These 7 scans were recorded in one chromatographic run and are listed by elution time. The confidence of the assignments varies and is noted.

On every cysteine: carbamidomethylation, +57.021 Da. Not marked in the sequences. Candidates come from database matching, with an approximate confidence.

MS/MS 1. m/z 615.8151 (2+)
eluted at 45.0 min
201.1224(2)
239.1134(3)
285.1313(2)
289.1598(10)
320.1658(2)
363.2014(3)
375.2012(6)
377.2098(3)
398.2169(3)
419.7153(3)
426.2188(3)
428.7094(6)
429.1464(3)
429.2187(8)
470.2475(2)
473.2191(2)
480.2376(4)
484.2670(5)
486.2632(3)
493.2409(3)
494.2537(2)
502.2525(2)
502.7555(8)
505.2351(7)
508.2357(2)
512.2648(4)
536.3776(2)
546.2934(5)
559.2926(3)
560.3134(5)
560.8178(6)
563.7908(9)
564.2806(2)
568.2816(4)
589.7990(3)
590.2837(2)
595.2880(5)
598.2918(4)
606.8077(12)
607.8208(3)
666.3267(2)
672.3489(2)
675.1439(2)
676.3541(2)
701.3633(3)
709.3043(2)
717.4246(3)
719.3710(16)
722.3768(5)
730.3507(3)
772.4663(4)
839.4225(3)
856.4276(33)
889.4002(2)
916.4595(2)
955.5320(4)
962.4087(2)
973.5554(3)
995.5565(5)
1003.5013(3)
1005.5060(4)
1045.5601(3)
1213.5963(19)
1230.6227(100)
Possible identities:
- NLFHTITN[+0.9840]GGR - 95%
Mass error: +0.3 ppm | Order taken from the database: N1-L2, T5-I6, T7-N8, G9-R11
Labelled peaks: y3 (289.1598); b3 (375.2012); internal LFH (398.2169); y8-H2O²⁺ (419.7153); y8²⁺ (428.7094); a4 (484.2670); y9-H2O²⁺ (493.2409); b4-H2O (494.2537); y9²⁺ (502.2525); y5 (505.2351); b4 (512.2648); b5-H2O (595.2880); parent-H2O²⁺ (606.8077); y7-H2O (701.3633); y7 (719.3710); y8 (856.4276); y9 (1003.5013); parent (1230.6227)

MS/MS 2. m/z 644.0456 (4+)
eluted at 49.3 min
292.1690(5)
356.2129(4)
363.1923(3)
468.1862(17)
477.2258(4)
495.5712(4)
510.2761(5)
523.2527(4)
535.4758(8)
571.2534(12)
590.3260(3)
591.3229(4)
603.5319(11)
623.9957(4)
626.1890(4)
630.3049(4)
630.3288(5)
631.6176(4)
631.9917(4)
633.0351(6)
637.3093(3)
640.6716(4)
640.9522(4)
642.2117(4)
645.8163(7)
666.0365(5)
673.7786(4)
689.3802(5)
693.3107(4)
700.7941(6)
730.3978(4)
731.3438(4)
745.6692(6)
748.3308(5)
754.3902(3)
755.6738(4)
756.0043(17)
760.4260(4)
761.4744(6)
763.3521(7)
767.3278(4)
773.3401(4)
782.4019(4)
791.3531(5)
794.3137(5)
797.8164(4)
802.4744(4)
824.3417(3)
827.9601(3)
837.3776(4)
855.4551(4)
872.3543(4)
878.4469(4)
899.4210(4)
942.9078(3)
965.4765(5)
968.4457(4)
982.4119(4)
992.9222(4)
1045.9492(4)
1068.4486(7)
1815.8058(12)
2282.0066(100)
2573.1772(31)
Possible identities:
- YKPSYTPHVDCGDNVIVINSEK and a calcium ion in place of two protons (+37.947 Da), position not fixed by the fragments - 40%
Labelled peaks: b2 (292.1690); y3 (363.1923); y4 (477.2258); y5 (590.3260); y6 (689.3802); y12²⁺ (693.3107); y14-H2O²⁺ (791.3531); y7 (802.4744); b16²⁺ (942.9078); y16-H2O (1815.8058); y20 (2282.0066); parent (2573.1772)

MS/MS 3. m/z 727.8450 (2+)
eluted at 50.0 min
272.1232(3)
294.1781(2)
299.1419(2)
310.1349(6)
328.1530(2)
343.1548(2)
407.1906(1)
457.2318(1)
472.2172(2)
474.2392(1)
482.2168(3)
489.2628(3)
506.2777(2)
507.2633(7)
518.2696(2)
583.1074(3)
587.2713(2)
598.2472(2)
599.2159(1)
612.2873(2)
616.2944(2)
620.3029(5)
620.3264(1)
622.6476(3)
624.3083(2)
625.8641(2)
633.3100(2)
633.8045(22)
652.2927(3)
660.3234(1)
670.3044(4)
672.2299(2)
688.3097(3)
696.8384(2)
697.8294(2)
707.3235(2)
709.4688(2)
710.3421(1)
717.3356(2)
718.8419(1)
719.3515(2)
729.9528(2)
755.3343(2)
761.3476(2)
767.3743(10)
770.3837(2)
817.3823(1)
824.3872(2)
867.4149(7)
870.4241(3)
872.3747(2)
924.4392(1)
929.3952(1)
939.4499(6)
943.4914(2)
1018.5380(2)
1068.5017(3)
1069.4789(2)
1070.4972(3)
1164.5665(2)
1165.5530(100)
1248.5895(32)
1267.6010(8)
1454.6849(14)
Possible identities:
- TSTPEATFNPN[+0.9840]FK - 60%
- TSTPEATFN[+0.9840]PNFK - 35%
Labelled peaks (best match): b3-H2O (272.1232); y2 (294.1781); internal TPE (328.1530); b6 (587.2713); y5 (620.3029); y11²⁺ (633.8045); a7 (660.3234); b7-H2O (670.3044); b7 (688.3097); parent-H2O²⁺ (718.8419); y6 (767.3743); b8-H2O (817.3823); y8 (939.4499); y9 (1068.5017); y10 (1165.5530); y11-H2O (1248.5895); parent (1454.6849)

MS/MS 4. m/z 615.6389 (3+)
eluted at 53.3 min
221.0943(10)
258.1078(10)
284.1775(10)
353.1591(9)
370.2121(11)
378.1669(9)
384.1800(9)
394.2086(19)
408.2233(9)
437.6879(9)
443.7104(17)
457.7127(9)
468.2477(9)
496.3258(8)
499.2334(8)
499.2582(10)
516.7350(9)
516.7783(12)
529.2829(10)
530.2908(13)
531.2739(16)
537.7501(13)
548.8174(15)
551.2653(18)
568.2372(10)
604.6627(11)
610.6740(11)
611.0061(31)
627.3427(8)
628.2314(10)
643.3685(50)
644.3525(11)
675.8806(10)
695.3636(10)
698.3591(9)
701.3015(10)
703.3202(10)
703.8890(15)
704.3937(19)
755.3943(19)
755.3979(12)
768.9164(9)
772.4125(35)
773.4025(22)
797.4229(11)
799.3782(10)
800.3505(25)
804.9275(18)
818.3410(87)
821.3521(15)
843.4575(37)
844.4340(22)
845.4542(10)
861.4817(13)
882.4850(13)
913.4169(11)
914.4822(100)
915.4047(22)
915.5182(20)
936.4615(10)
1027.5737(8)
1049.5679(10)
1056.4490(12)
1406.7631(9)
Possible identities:
- SQHYTNSIAAELNSS[-18.0106]IK - 20%
- SQHYTNSIAAELNS[-18.0106]SIK - 20%
Labelled peaks (best match): b3 (353.1591); b8-NH3²⁺ (457.7127); y5 (530.2908); y6 (643.3685); y7-NH3 (755.3943); y7 (772.4125); b7 (818.3410); y8 (843.4575); b8-H2O (913.4169); y9 (914.4822); y10 (1027.5737)

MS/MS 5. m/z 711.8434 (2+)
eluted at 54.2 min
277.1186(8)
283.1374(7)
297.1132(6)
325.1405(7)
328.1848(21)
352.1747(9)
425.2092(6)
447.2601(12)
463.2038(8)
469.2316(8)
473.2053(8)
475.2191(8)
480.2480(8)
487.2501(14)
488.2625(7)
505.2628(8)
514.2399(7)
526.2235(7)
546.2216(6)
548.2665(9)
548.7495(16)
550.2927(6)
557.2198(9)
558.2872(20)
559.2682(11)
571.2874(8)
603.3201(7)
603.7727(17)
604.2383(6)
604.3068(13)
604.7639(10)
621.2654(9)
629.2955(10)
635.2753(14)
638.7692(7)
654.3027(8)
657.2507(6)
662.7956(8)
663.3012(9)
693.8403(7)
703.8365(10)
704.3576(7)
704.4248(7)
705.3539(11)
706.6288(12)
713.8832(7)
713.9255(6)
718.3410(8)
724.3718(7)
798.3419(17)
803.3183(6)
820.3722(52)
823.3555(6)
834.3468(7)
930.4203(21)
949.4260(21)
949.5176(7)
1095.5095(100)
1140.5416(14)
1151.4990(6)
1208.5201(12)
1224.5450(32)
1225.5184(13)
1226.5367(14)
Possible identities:
- VVEFQDFAT[-18.0106]EQK - 65%
- VVEFQDFATE[-18.0106]QK - 25%
Labelled peaks (best match): internal EF (277.1186); b3 (328.1848); y4-H2O (469.2316); y4 (487.2501); y9²⁺ (548.2665); y5 (558.2872); b5 (603.3201); y10-H2O²⁺ (603.7727); y6 (705.3539); b6 (718.3410); y7 (820.3722); y8-H2O (930.4203); y9 (1095.5095); y10 (1224.5450)

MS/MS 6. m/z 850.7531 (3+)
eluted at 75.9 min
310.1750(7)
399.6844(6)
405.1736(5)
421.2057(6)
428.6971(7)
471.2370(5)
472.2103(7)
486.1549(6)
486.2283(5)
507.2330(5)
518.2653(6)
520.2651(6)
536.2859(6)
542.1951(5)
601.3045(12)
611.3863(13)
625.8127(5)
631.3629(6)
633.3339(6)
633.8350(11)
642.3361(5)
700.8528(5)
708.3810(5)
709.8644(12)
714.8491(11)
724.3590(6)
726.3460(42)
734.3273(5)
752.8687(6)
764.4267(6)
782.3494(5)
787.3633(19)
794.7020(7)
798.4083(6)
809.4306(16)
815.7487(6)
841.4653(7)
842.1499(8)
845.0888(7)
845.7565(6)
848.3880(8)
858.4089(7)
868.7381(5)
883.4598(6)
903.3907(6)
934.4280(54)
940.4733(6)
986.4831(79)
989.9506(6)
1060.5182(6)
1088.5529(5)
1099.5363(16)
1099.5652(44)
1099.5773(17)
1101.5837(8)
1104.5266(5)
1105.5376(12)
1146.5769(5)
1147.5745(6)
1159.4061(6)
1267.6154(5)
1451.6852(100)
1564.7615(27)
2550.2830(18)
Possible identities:
- TSADNKGALQLPSYGLFDAGFSYK - 90%
Mass error: -2.5 ppm | Order taken from the database: T1-D4, N5-Q10, P12-S13, G15-L16, D18-A19, G20-S22, Y23-K24
Labelled peaks: y2 (310.1750); b9-NH3²⁺ (421.2057); y5 (601.3045); b13-H2O²⁺ (633.3339); b13²⁺ (642.3361); b14-H2O²⁺ (714.8491); y13²⁺ (726.3460); y7 (787.3633); parent-NH3³⁺ (845.0888); y8 (934.4280); b10 (986.4831); y20²⁺ (1088.5529); b11 (1099.5773); y10 (1104.5266); y11 (1267.6154); y13 (1451.6852); y14 (1564.7615)

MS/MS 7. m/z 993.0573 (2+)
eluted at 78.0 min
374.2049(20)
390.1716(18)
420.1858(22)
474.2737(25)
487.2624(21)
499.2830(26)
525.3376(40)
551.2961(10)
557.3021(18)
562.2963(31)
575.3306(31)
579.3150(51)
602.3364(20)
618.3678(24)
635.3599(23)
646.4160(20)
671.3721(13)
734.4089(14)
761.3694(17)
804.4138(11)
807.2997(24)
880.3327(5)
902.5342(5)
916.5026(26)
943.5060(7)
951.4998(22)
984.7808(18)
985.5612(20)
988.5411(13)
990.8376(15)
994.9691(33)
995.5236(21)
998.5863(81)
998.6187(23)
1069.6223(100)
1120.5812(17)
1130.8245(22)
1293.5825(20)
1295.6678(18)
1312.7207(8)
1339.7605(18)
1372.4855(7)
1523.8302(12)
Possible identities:
- GGSALLFGNVAPGGIVN[+0.9840]LVTK - 30%
Labelled peaks: b6 (499.2830); y5 (575.3306); b10 (916.5026); y10 (998.5863); y11 (1069.6223); y14 (1339.7605)

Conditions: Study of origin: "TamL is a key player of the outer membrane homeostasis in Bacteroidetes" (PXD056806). The material is from Flavobacterium johnsoniae. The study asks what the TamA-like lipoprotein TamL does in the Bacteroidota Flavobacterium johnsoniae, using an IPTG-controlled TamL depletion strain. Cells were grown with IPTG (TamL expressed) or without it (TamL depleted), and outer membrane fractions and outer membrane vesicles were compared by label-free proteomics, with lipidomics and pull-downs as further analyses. Experimental condition: medium: CYE medium. Proteolytic enzyme: trypsin. What were the spectra measured on? timsTOF Pro.